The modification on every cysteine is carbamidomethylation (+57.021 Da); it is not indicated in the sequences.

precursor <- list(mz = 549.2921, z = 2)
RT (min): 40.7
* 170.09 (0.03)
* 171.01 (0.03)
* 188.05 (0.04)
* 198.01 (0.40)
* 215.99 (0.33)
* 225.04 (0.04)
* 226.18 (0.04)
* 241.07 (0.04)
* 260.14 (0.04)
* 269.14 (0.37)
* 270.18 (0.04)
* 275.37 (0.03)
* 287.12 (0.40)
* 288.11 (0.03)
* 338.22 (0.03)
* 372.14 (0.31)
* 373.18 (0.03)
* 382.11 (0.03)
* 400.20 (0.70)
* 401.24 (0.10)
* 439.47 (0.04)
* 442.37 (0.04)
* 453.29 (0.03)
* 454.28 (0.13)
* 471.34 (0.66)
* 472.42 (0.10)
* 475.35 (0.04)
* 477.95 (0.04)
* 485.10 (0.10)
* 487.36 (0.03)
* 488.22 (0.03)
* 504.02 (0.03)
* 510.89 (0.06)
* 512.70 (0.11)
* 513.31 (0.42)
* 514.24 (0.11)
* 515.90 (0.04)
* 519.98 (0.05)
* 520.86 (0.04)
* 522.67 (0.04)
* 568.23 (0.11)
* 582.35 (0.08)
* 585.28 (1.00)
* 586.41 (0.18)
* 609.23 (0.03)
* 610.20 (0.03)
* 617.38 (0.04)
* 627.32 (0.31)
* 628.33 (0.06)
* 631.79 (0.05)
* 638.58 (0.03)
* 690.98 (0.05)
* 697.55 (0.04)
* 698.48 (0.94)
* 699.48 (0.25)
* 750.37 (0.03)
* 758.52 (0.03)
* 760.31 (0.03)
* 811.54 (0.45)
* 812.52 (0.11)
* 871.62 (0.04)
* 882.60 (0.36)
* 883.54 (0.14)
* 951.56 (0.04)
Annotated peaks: 400.20 = y3 +PQR | 627.32 = y5 +AR | 811.54 = y7 +SP | 882.60 = y8 +A | 485.10 = y9 2+ +S | 215.99 = b3 +AGS | 287.12 = b4 +A | 471.34 = b6 +SP | 698.48 = b8 +AR | 951.56 = y9-H2O | 198.01 = b3-H2O | 269.14 = b4-H2O | 453.29 = b6-H2O | 188.05 = a3 | 401.24 = y3 isotope | 472.42 = b6 isotope | 628.33 = y5 isotope | 699.48 = b8 isotope | 812.52 = y7 isotope | 883.54 = y8 isotope
Rank 1: AGSASPARPQR (0.95)
Molecular formula: C44H76N18O15
Calculated monoisotopic mass: 1096.5738 Da
Error: -3.7 ppm
Matched intensity: 61%
Cleavages seen: 5 of 10
Neutral mass: 1096.570 Da
Order not shown by the fragments: A1-G2, S5-P6, A7-R8, P9-R11

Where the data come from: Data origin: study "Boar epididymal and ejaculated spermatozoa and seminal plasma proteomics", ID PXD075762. Sample: Sus scrofa domesticus. Recorded for this sample: strain: Pietrain; material: ejaculated spermatozoa; health: mature fertile; fraction: gel band 19; extract: SDS extraction, SDS-PAGE in-gel tryptic digest. Proteins were subjected to digestion with trypsin. Which instrument and fragmentation? LTQ Orbitrap Velos and CID. The fragment scans are low resolution (about ±0.5 m/z).